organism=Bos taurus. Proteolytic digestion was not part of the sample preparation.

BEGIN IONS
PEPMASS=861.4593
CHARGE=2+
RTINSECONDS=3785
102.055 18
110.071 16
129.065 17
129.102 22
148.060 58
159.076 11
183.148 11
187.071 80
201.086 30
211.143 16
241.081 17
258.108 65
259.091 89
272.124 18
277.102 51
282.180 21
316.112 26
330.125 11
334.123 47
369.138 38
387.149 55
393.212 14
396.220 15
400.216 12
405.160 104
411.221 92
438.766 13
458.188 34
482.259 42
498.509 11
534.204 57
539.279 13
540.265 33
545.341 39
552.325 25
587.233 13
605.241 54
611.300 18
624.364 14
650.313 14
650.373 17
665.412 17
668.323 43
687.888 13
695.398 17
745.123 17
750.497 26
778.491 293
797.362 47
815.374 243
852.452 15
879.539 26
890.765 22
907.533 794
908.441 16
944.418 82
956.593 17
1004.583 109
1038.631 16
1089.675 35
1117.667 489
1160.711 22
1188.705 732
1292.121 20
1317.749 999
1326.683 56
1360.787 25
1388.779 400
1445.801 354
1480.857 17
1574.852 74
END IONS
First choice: AGPAVRLIEPLAEAGEE, probability 99%
Calculated monoisotopic mass: 1720.8996 Da
Precursor error: +2.6 ppm
Protein's organism: Bos taurus
Identified fragments: 102.055 E immonium, 129.065 b2, 148.060 y1, 159.076 internal GE-CO, 183.148 internal PL-CO, 187.071 internal GE, 201.086 internal AE, 211.143 internal PL, 258.108 internal EAG, 259.091 y2-H2O, 272.124 internal AEA, 277.102 y2, 282.180 internal PLA, 316.112 y3-H2O, 334.123 y3, 387.149 y4-H2O, 396.220 b5, 405.160 y4, 411.221 internal EPLA, 482.259 internal PLAEA, 534.204 y5, 539.279 internal PLAEAG, 552.325 b6, 587.233 y6-H2O, 605.241 y6, 650.373 b13-H2O++, 665.412 b7, 750.497 a8, 778.491 b8, 797.362 y8-H2O, 815.374 y8, 852.452 parent-H2O++, 879.539 a9, 907.533 b9, 944.418 y9, 1004.583 b10, 1089.675 a11, 1117.667 b11, 1160.711 a12, 1188.705 b12, 1317.749 b13, 1326.683 y12, 1360.787 a14, 1388.779 b14, 1445.801 b15, 1574.852 b16